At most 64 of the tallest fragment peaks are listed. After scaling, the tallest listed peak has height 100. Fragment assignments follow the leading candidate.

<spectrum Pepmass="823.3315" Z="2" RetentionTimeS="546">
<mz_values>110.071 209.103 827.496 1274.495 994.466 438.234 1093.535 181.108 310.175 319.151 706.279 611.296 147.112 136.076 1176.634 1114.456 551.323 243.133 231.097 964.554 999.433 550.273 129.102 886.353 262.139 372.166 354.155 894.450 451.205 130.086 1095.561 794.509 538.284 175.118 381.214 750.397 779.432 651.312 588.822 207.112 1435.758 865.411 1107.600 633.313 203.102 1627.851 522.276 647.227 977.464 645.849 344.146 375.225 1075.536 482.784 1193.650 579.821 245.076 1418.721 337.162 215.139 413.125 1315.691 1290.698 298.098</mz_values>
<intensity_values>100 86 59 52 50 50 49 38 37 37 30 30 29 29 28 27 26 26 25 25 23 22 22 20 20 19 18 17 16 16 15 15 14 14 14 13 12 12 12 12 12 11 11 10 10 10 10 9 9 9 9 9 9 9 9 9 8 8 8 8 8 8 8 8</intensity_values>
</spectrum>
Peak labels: 175.12 y1 | 611.30 y5 | 886.35 y7 | 999.43 y8 | 1114.46 y9 | 1274.50 y10 | 706.28 y11++ | 372.17 b3 | 647.23 b5 | 354.16 b3-H2O | 207.11 a2 | 413.13 HC(+57.02)D internal | 110.07 immonium H
Ranking:
#1 SFHC(+57.02)DIC(+57.02)DASFMR | 0.99
Calculated mass: 1644.6483 Da; Precursor error: +0.1 ppm; Bonds covered: 7 of 12; Order taken from the database: S1-F2, C7-D8, A9-M12

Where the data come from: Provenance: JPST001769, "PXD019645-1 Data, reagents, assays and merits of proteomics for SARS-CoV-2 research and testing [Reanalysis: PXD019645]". Enzyme: trypsin. Instrument used: Orbitrap Fusion Lumos.